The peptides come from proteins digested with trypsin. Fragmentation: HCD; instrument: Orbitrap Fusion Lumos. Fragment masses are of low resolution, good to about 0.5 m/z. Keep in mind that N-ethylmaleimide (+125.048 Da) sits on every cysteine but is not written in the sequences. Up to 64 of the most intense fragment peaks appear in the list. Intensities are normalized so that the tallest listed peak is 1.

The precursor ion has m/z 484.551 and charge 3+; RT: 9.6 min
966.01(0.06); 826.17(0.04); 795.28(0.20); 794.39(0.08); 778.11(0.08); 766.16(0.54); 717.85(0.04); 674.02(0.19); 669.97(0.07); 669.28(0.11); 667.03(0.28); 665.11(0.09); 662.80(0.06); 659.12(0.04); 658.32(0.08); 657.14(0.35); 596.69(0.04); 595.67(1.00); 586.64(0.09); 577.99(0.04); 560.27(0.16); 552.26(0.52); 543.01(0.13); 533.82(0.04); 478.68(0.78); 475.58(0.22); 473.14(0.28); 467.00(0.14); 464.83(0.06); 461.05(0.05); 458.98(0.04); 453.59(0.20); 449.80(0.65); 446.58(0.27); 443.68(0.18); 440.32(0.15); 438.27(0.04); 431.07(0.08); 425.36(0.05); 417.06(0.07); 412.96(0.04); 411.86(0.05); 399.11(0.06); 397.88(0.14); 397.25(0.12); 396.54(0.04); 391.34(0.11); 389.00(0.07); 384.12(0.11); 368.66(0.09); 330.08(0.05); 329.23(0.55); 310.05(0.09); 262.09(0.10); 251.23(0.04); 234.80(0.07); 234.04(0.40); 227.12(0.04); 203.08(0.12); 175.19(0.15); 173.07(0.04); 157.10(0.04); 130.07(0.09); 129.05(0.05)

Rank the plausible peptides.
NFSHGDHPEQGAR
ID confidence: confident

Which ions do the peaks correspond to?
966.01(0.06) ?; 826.17(0.04) ?; 795.28(0.20) b7; 794.39(0.08) y7; 778.11(0.08) ?; 766.16(0.54) ?; 717.85(0.04) ?; 674.02(0.19) ?; 669.97(0.07) ?; 669.28(0.11) y12 2+; 667.03(0.28) ?; 665.11(0.09) ?; 662.80(0.06) ?; 659.12(0.04) ?; 658.32(0.08) ?; 657.14(0.35) y6; 596.69(0.04) ?; 595.67(1.00) y11 2+; 586.64(0.09) ?; 577.99(0.04) ?; 560.27(0.16) y5; 552.26(0.52) y10 2+; 543.01(0.13) ?; 533.82(0.04) ?; 478.68(0.78) precursor-H2O 3+; 475.58(0.22) ?; 473.14(0.28) ?; 467.00(0.14) ?; 464.83(0.06) ?; 461.05(0.05) ?; 458.98(0.04) ?; 453.59(0.20) ?; 449.80(0.65) ?; 446.58(0.27) ?; 443.68(0.18) ?; 440.32(0.15) ?; 438.27(0.04) ?; 431.07(0.08) y4; 425.36(0.05) ?; 417.06(0.07) ?; 412.96(0.04) ?; 411.86(0.05) ?; 399.11(0.06) ?; 397.88(0.14) y7 2+ or y11 3+; 397.25(0.12) ?; 396.54(0.04) ?; 391.34(0.11) ?; 389.00(0.07) ?; 384.12(0.11) b10 3+; 368.66(0.09) y10 3+; 330.08(0.05) ?; 329.23(0.55) y6 2+; 310.05(0.09) ?; 262.09(0.10) b2; 251.23(0.04) ?; 234.80(0.07) ?; 234.04(0.40) a2; 227.12(0.04) ?; 203.08(0.12) ?; 175.19(0.15) y1; 173.07(0.04) ?; 157.10(0.04) y1-H2O; 130.07(0.09) ?; 129.05(0.05) ?